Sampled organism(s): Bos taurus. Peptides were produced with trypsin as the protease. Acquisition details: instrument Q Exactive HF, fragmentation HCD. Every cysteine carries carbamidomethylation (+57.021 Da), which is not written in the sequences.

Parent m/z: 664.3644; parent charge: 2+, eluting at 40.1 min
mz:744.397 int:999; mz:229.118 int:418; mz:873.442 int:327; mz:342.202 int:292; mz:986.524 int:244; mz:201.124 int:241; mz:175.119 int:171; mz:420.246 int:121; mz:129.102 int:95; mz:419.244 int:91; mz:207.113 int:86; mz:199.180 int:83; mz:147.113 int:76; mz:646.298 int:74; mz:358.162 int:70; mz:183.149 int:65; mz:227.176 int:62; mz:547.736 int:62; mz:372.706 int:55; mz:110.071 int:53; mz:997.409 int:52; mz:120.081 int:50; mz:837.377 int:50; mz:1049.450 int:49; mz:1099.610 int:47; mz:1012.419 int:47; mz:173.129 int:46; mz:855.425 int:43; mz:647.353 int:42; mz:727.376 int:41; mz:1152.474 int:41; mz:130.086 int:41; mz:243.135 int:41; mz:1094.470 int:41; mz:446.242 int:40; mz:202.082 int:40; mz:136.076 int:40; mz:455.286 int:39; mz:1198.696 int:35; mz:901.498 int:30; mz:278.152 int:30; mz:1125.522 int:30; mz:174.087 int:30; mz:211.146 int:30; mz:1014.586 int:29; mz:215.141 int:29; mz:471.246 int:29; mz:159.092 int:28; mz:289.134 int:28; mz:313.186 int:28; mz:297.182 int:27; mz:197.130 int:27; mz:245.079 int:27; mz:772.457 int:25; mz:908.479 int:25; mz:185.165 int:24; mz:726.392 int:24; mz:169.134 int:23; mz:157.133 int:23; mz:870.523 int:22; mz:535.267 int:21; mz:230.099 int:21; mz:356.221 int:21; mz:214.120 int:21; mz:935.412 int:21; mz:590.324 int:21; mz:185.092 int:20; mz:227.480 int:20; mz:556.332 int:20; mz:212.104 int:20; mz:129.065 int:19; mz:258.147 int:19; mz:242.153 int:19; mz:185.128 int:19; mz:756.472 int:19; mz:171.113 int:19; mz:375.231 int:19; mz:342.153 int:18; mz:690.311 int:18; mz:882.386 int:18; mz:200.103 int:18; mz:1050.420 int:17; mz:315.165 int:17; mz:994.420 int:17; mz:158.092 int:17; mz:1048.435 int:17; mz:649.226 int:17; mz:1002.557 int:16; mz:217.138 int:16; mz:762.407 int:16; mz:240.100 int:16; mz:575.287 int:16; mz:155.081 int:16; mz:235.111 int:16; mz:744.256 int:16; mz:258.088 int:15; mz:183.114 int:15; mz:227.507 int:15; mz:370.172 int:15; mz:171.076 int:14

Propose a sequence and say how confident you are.
DLLLEPGSQSLR
Reliability: 0.99

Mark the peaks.
744.397 [y7], 229.118 [b2], 873.442 [y8], 342.202 [b3], 986.524 [y9], 201.124 [a2], 175.119 [y1], 199.180 [int(LL-CO)], 227.176 [int(LL)], 372.706 [y7++], 1099.610 [y10], 855.425 [y8-H2O], 647.353 [y6], 727.376 [y7-NH3], 243.135 [int(LE)], 455.286 [b4], 726.392 [y7-H2O], 356.221 [int(LLE)], 590.324 [y5], 375.231 [y3], 158.092 [y1-NH3], 155.081 [int(PG)], 370.172 [int(PGSQ)]
Probable second peptide in the scan: SFPCFDEPAMK/2 at m/z 664.79, with 147.113 [y1], 278.152 [y2], 446.242 [y4], 575.287 [y5], 690.311 [y6], 837.377 [y7], 997.409 [y8], 1094.470 [y9]